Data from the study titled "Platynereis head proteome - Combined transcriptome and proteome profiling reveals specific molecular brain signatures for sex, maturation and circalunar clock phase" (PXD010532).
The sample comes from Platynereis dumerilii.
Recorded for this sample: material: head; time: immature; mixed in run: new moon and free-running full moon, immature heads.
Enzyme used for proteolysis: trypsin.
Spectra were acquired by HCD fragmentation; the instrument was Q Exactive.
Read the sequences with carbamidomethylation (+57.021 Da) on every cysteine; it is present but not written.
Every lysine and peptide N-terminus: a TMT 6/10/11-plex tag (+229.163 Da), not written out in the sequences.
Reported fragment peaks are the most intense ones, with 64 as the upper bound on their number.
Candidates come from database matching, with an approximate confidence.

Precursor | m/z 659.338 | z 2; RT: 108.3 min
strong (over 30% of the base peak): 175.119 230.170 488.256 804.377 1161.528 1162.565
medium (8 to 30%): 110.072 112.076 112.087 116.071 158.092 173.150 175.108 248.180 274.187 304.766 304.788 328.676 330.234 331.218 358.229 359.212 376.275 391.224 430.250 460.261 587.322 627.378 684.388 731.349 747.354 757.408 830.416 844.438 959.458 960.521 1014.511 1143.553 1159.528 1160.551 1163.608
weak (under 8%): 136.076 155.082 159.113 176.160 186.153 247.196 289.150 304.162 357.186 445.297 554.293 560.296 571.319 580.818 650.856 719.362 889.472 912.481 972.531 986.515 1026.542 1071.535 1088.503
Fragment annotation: 112.087 -> Imm-R-NH3, 158.092 -> y_1-NH3, 175.119 -> y_1, 230.170 -> whole tag, 304.162 -> y_2, 331.218 -> a_1, 359.212 -> b_1, 460.261 -> a_2, 488.256 -> b_2, 554.293 -> y_5-NH3, 571.319 -> y_5, 587.322 -> b_3, 719.362 -> a_4, 731.349 -> y_6, 747.354 -> b_4, 804.377 -> b_5, 830.416 -> y_7, 959.458 -> y_8, 986.515 -> a_7, 1014.511 -> b_7, 1143.553 -> b_8
Interpretation: EEVCGPLER
ID confidence: confident
Other contenders: none
Modified residues: only the fixed ones | Chemical formula: C52[13C]4H93N14[15N]O19S | Share of listed intensity explained: 49% | Bonds covered: 7 of 8 | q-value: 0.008 | Specificity: one end was not made by the enzyme | Stretches of unproven order: P6-L7